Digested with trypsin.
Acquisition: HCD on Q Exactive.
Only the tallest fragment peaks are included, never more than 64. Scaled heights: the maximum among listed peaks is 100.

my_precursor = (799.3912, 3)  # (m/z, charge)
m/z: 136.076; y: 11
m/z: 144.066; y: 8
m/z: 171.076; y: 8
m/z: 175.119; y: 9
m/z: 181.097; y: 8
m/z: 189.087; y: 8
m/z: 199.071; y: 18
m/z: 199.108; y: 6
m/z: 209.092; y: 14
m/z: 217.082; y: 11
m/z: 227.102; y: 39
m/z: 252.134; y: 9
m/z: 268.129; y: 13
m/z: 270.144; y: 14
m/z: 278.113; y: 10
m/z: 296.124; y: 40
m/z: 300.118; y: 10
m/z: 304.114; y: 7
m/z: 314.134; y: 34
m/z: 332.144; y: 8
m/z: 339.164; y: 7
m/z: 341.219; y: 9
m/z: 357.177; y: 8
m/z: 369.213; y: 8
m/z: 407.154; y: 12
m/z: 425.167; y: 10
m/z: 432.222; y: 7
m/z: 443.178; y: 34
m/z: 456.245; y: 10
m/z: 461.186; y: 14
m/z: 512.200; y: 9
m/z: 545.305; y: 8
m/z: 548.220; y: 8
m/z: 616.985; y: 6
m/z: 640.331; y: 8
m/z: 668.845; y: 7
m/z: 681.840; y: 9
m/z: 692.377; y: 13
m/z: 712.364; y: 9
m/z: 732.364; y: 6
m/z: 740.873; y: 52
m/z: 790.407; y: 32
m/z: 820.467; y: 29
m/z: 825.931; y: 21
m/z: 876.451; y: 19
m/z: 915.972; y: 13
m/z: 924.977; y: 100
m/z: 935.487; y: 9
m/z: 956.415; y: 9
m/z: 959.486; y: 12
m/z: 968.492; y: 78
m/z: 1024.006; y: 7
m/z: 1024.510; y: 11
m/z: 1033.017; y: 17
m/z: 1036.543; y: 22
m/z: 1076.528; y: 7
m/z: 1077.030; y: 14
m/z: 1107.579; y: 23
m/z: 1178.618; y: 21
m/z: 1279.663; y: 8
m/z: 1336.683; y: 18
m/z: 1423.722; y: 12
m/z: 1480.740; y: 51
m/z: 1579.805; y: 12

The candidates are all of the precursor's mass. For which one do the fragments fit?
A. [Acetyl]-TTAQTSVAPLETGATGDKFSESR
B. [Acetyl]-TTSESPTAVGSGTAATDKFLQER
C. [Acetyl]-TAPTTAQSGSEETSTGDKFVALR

B, [Acetyl]-TTSESPTAVGSGTAATDKFLQER.

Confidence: almost certain
Ions assigned:
- y1, 175.119
- y3, 432.222
- y4, 545.305
- y5, 692.377
- y6, 820.467
- y7, 935.487
- y8, 1036.543
- y9, 1107.579
- y10, 1178.618
- y11, 1279.663
- y11^2, 640.331
- y12, 1336.683
- y12^2, 668.845
- y13, 1423.722
- y13^2, 712.364
- y14, 1480.740
- y14^2, 740.873
- y15, 1579.805
- y15^2, 790.407
- y16^2, 825.931
- y17^2, 876.451
- y18^2, 924.977
- y19^2, 968.492
- y20^2, 1033.017
- y21^2, 1076.528
- b1, 144.066
- b3, 332.144
- b4, 461.186
- b5, 548.220
- y14-NH3^2, 732.364
- y18-H2O^2, 915.972
- y19-H2O^2, 959.486
- y20-H2O^2, 1024.006
- y20-NH3^2, 1024.510
- b2-H2O, 227.102
- b3-H2O, 314.134
- b4-H2O, 443.178
- internal TS-H2O, 171.076
- internal PT-H2O, 181.097
- internal TS, 189.087
- internal SE-H2O, 199.071
- internal PT, 199.108
- internal SE, 217.082
- internal PTA-H2O, 252.134
- internal PTA, 270.144
- internal SES, 304.114
- internal SPTA, 357.177
- internal PTAV, 369.213
- y21^2 M+1, 1077.030